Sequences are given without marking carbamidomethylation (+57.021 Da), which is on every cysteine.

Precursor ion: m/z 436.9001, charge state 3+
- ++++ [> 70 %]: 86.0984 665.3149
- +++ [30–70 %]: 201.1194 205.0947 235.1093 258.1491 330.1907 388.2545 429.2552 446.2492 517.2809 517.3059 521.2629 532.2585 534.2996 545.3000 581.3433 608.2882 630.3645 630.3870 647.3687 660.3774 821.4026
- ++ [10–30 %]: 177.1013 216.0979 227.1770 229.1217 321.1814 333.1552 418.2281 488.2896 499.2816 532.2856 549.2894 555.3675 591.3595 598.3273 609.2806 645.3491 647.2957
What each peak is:
y3 +SSK 321.1814
y5 +EA 521.2629
y6 +S 608.2882
y7 +G 665.3149
y7(2+) 333.1552
y9 +GV 821.4026
y11(2+) +LV 517.2809
b2 +GF 205.0947
b5 +ALV 488.2896
b6 +G 545.3000
y7-H2O 647.2957
a2 177.1013
imm(L/I) 86.0984
Proposed peptide: GFALVGVGSEASSK
Probability: 90%
Chemical formula: C57H93N15O20
Calculated mass: 1307.6721 Da
Error: +4.8 ppm
Share of listed intensity explained: 37%
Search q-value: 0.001
Organism: Homo sapiens
Order not fixed by the main ion series: G1-F2, L4-V5, E10-A11, S12-K14

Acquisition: The sample comes from Homo sapiens. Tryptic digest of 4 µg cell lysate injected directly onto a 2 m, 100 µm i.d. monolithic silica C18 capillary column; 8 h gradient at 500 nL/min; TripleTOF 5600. Conditions of this sample: strain: 201B7 induced pluripotent stem cell line (passage 32); material: cell lysate tryptic digest. For digestion, trypsin was used. Note that the instrument was TripleTOF 5600.